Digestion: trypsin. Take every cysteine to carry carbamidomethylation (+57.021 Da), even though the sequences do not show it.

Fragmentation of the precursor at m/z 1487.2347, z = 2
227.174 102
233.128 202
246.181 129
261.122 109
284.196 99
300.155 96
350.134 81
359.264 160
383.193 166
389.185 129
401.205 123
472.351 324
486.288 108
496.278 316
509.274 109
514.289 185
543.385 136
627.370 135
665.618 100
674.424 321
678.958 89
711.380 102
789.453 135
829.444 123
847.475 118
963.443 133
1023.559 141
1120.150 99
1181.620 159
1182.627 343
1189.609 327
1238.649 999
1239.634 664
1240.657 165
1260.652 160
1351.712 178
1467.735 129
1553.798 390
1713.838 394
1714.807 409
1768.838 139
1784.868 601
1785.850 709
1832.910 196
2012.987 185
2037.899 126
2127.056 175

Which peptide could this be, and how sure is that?
LLGETLGYDNIACSDIGGTSFDMALIVK
Confidence in the match: 99%

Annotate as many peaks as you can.
ion	m/z
y12	1238.649
y17	1784.868
y16	1713.838
y15	1553.798
b11	1189.609
y4	472.351
y6	674.424
b5-H2O	496.278
b5	514.289
y13	1351.712
y3	359.264
b12	1260.652
y11	1181.620
y9	1023.559
y5	543.385
b6	627.370
y7	789.453
y2	246.181
internal LGET	401.205
b8-H2O	829.444
a5	486.288
b2	227.174
b3	284.196
internal LGE	300.155
internal SFD	350.134